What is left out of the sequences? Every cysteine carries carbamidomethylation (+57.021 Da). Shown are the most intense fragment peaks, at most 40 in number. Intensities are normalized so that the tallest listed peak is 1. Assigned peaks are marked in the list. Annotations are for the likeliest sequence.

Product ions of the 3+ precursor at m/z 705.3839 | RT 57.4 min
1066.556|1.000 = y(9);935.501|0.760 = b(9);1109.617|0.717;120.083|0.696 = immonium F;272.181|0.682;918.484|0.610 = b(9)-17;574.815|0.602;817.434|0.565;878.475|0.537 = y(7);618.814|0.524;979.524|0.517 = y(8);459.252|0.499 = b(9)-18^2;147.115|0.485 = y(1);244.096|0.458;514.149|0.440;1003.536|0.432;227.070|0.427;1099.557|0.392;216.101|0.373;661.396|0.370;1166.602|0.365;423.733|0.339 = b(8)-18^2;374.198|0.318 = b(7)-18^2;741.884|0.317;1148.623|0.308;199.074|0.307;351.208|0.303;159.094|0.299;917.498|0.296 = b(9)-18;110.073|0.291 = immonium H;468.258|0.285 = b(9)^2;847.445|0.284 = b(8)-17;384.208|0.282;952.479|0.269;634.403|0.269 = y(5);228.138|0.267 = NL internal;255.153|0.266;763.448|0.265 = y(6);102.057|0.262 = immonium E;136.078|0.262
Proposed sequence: QLGDHLTVAISTDEFNLIK [0.90]
Molecular formula: C94H152N24O31
Precursor error: +11.5 ppm
Share of listed intensity explained: 47%
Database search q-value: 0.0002
Source protein: Glycerol-3-phosphate cytidylyltransferase (tagD, A0A1D2L505)
Position in protein: 26-44
Organism: Brochothrix thermosphacta
Precursor neutral mass: 2113.130 Da
Order not fixed by the main ion series: Q1-A9, F15-I18

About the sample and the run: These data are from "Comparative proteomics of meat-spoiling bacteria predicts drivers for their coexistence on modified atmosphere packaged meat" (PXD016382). Peptides were generated by digestion with trypsin. Acquisition: HCD on Q Exactive HF-X.